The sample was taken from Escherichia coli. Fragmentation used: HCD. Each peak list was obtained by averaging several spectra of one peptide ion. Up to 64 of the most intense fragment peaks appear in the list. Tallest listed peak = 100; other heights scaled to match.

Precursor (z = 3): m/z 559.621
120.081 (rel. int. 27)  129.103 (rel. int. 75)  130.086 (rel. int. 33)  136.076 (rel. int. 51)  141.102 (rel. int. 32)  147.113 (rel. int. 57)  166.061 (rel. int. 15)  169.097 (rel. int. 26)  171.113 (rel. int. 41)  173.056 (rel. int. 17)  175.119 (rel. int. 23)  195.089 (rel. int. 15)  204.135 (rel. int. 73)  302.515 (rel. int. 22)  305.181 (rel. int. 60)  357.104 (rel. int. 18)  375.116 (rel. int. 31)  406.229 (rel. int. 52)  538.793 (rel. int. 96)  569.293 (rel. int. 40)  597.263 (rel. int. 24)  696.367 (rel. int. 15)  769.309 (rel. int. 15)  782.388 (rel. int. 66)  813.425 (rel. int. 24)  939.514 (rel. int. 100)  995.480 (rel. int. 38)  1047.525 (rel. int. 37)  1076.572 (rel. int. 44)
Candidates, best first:
1. IGDSDIHGSLIYTTGK | firm, 99%
Elemental formula: C73H117N19O26
Calculated mass: 1675.8417 Da
Matched intensity: 77%
Backbone bonds with an ion: 11 of 15
Interpreted peaks:
y1-H2O	129.103
y1-NH3	130.086
Y immonium	136.076
y1	147.113
b2	171.113
int(GD)	173.056
int(HG)	195.089
y2	204.135
y3	305.181
int(GDSD)	375.116
y4	406.229
y10++	538.793
y5	569.293
y13++	696.367
y15++	782.388
y9	939.514
b10	995.480
y10	1076.572